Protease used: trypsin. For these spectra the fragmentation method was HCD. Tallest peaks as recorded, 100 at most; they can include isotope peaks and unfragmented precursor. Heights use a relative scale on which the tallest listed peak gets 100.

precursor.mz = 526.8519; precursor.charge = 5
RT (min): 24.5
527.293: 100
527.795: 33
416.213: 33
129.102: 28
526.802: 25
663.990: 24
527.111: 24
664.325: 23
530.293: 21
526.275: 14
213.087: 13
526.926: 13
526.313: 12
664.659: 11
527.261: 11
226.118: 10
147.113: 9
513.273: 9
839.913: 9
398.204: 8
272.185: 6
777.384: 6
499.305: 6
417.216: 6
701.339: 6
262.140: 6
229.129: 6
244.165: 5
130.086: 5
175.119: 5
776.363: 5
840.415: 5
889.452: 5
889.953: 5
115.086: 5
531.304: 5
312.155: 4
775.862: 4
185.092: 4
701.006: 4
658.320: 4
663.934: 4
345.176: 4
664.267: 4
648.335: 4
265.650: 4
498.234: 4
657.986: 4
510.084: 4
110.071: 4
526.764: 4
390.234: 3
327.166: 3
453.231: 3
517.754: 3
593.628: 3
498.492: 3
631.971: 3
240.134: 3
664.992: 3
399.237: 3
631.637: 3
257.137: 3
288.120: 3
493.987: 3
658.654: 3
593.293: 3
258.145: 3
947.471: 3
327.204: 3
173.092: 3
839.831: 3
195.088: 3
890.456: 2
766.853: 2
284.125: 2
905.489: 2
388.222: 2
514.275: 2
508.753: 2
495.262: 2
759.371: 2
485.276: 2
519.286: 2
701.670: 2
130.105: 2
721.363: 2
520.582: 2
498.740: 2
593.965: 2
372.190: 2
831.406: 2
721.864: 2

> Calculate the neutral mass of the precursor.
2629.223 Da, which is the difference m/z − 1.00728 multiplied by 5.

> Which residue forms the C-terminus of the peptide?
Lysine, written K.

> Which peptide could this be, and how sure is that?
KTDAPQPDVKEEEEEKEEEKDK, 99%

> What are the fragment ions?
416.213 b4, 129.102 y1-H2O, 147.113 y1, 513.273 b5, 398.204 b4-H2O, 417.216 b4 isotope, 262.140 y2, 130.086 y1-NH3, 312.155 int(PDV), 345.176 b3, 390.234 y3, 327.166 b3-H2O, 453.231 y7++, 517.754 y8++, 257.137 b5++, 288.120 int(TDA), 173.092 b3++, 284.125 int(DAP), 388.222 a4, 514.275 b5 isotope, 508.753 y8-H2O++, 495.262 b5-H2O, 130.105 y1-H2O isotope